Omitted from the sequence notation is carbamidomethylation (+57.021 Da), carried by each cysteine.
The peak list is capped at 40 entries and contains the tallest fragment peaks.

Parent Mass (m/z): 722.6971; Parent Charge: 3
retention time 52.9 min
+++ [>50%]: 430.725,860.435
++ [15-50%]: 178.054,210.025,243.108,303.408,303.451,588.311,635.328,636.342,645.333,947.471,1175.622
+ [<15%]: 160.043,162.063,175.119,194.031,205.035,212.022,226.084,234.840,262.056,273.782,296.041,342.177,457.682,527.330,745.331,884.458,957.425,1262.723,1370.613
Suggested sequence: KRIEPMESTFSPQFNAQR
Confidence in the match: good
Formula: C94H148N28O29S; Matched intensity: 35%; Bonds covered: 6 of 17; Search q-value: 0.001; From protein: Nuclear pore complex protein Nup153 (Dvir\GJ14813, B4MEH1); Location: 183-200; Species: Drosophila virilis; Stretches of unproven order: K1-E4, P5-E7, S8-F10, P12-Q13, F14-Q17
Peak identities: 860.435 = y7, 430.725 = y7++, 947.471 = y8, 635.328 = y5, 175.119 = y1, 884.458 = b7, 527.330 = b4

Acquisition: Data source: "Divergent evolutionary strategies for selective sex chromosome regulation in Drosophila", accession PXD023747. The origin of the sample is Drosophila virilis. Sample conditions: treatment: FLAG pull-down of MSL2vir-FLAG; extract: anti-FLAG affinity purification, on-bead tryptic digest. Proteins were digested with trypsin. Mass spectrometer Q Exactive HF, fragmentation HCD.